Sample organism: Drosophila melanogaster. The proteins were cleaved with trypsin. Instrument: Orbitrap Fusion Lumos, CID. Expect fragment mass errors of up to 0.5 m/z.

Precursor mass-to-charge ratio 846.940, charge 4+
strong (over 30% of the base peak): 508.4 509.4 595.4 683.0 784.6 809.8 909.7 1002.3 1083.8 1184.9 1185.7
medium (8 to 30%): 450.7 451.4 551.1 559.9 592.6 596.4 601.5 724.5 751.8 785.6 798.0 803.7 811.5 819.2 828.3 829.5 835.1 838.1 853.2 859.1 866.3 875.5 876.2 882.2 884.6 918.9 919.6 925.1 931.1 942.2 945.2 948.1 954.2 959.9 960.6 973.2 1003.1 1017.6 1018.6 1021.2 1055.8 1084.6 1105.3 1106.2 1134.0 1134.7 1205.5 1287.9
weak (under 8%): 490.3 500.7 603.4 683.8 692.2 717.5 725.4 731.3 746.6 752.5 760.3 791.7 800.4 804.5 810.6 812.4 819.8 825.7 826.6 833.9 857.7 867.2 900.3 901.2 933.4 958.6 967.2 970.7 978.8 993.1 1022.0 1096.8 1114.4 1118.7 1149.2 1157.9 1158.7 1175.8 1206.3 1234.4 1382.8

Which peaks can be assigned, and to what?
{"451.4": "y1+", "508.4": "y2+", "595.4": "y3+", "724.5": "y4+", "811.5": "y5+", "958.6": "y6+", "809.8": "y13++", "866.3": "y14++", "909.7": "y15++", "945.2": "y16++", "1002.3": "y17++", "1083.8": "y18++", "1134.0": "y19++", "1184.9": "y20++", "490.3": "b2+", "603.4": "b3+", "717.5": "b4+", "1017.6": "b7+", "509.4": "b7++", "1118.7": "b8+", "784.6": "b12++", "828.3": "b13++", "884.6": "b14++", "942.2": "b15++", "970.7": "b16++", "1021.2": "b17++", "1287.9": "b22++", "819.2": "b13-H2O++", "875.5": "b14-H2O++", "1055.8": "b18-H2O++", "1105.3": "b19-H2O++", "596.4": "y3+ isotope", "725.4": "y4+ isotope", "812.4": "y5+ isotope", "1018.6": "b7+ isotope"}

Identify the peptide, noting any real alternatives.
[TMTpro]-ANINSNVTTYNASIDGTSVSLFSESGK[TMTpro]
Confidence in the match: 0.99

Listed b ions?
b2, b3, b4, b7, b8, b12, b13, b14, b15, b16, b17 and b22.

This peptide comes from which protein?
GM14617p (Mccc1, Q9V9T5), residues 575 to 601.

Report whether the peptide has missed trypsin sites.
Zero missed sites.

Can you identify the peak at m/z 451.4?
The peak at m/z 451.4 is assigned to y1+, which represents the last residue (K), charge 1+.